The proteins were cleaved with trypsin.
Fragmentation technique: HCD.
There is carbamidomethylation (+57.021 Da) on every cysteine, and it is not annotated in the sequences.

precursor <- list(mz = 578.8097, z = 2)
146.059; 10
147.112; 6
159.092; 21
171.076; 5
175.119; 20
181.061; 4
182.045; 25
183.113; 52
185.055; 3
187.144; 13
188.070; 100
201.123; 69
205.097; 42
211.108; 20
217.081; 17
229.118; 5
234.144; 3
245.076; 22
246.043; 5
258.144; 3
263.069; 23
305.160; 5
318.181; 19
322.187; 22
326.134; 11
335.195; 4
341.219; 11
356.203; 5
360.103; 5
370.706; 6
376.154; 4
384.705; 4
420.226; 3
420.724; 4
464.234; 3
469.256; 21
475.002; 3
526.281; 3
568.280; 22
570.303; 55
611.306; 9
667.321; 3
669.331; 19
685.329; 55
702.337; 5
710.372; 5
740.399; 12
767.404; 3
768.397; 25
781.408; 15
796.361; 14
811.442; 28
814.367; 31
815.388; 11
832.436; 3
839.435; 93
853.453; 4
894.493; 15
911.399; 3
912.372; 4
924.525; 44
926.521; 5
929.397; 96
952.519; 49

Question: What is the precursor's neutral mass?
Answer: 1155.605 Da; that is (m/z − 1.00728) times 2.

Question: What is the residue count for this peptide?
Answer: The peptide has 10 residues.

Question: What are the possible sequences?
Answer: AQRPDTVALW - 99%

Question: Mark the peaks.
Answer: 839.435 = b8, 952.519 = b9, 924.525 = a9, 205.097 = y1, 811.442 = a8, 768.397 = b7, 568.280 = b5, 159.092 = imm. W, 669.331 = b6, 318.181 = y2, 740.399 = a7, 356.203 = b3, 384.705 = b7++, 420.226 = b8++